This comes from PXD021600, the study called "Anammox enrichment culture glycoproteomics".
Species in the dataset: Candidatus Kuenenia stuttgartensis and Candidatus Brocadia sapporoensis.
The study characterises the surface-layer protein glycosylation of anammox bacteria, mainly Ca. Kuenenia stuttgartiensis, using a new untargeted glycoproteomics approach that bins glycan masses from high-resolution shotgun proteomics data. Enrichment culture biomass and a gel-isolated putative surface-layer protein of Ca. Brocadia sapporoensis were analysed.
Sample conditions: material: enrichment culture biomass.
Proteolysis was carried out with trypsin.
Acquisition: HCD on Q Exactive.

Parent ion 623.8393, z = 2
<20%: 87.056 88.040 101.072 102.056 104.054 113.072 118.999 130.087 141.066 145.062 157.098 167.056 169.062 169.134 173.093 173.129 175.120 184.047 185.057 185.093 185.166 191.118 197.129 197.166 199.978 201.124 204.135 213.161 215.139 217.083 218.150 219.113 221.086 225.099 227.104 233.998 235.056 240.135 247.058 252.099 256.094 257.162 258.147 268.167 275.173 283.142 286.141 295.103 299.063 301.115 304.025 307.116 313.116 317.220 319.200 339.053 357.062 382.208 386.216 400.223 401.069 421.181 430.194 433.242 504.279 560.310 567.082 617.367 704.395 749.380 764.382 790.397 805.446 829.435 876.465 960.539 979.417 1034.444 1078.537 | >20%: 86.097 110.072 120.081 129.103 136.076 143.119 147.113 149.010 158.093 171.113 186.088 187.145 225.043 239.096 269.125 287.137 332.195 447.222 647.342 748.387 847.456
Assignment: NATIVTSLN(deam)GQK, very strong
Bond coverage: 10 of 11 | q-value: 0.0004 | Measured neutral mass: 1245.664 Da
Fragment annotation: 86.097 -> imm(L/I), 87.056 -> a1, 101.072 -> imm(Q), 129.103 -> y1-H2O, 130.087 -> y1-NH3, 147.113 -> y1, 158.093 -> a2, 169.062 -> b2-NH3, 186.088 -> b2, 257.162 -> y2-H2O, 258.147 -> y2-NH3, 269.125 -> b3-H2O, 275.173 -> y2, 286.141 -> LN(deam)G internal, 287.137 -> b3, 301.115 -> N(deam)GQ internal, 332.195 -> y3, 382.208 -> b4-H2O, 400.223 -> b4, 430.194 -> y4-NH3, 447.222 -> y4, 560.310 -> y5, 647.342 -> y6, 748.387 -> y7, 847.456 -> y8, 960.539 -> y9